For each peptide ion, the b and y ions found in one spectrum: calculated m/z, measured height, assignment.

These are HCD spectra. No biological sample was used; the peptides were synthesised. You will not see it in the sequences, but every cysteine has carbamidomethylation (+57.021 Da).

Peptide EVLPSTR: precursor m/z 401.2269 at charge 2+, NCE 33
175.12 10 y1
229.12 15 b2
230.63 31 y4^2
276.17 4 y2
287.17 1 y5^2
363.20 23 y3
460.25 100 y4
573.34 26 y5
672.40 1 y6

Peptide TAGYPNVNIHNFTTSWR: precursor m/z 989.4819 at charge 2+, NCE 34
173.09 43 b2
175.12 22 y1
230.11 79 b3
361.20 7 y2
393.18 6 b4
448.23 11 y3
524.75 8 y8^2
549.28 7 y4
581.29 4 y9^2
604.27 2 b6
638.32 3 y10^2
650.33 20 y5
687.85 7 y11^2
703.34 4 b7
744.87 5 y12^2
793.40 46 y13^2
797.39 25 y6
874.93 2 y14^2
911.44 56 y7
1048.50 100 y8
1067.53 3 b10
1161.58 30 y9
1275.62 66 y10
1328.64 2 b12
1374.69 17 y11
1488.73 13 y12
1585.79 68 y13

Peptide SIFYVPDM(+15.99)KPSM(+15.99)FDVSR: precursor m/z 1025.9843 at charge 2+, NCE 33
175.12 15 y1
201.12 58 b2
262.15 6 y2
348.19 100 b3
361.22 28 y3
476.25 2 y4
511.26 16 b4
623.31 3 y5
721.33 4 y12^2
770.86 3 y13^2
954.43 23 y8
1281.62 5 b11
1441.65 8 y12
1540.71 2 y13